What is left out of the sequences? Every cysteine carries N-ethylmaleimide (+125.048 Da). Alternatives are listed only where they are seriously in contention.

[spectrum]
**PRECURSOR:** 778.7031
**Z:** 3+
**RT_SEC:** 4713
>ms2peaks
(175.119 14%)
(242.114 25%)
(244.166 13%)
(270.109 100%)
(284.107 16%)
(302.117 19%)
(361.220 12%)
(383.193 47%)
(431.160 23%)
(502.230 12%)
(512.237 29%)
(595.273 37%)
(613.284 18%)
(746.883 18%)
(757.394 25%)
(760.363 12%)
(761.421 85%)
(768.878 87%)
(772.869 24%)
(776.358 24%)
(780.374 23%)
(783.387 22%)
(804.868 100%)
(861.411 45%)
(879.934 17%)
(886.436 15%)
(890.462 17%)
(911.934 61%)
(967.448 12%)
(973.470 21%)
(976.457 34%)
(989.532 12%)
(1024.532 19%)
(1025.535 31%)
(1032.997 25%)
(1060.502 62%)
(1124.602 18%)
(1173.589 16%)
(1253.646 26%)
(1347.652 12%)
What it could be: {"[Delta:H(2)C(2)]-ENLETLGGM[Oxidation]SSISSEGTTHSVR": 0.90}
PTMs: an acetaldehyde adduct on the N-terminus and oxidation on M9
Theoretical neutral mass: 2333.0805 Da
Explained intensity: 65%
Cleavages seen: 14 of 21
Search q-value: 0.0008
Measured neutral mass: 2333.087 Da
Order not shown by the fragments: E1-N2, G8-M9, G16-H19, S20-V21
Assignments: y16^2 = 804.868 | b2 = 270.109 | y10 = 1060.502 | y18^2 = 911.934 | b3 = 383.193 | y17^2 = 861.411 | b5-H2O = 595.273 | y19^2 = 976.457 | b4 = 512.237 | y20^2 = 1032.997 | y7 = 757.394 | a2 = 242.114 | y16-CH4SO^2 = 772.869 | y15^2 = 776.358 | b7 = 783.387 | y9 = 973.470 | b5 = 613.284 | y18-CH4SO^2 = 879.934 | y11 = 1173.589 | y8 = 886.436 | y1 = 175.119 | y3 = 361.220 | y19-H2O^2 = 967.448 | y13 = 1347.652

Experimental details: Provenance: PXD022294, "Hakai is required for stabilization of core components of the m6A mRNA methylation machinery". organism=Drosophila melanogaster. Sample conditions: strain: S2R+; material: cells; silac mix: Hakai knockdown (heavy) vs lacZ control knockdown (light), forward. Cleavage enzyme: trypsin. Precursors were fragmented using HCD; instrument: Q Exactive Plus.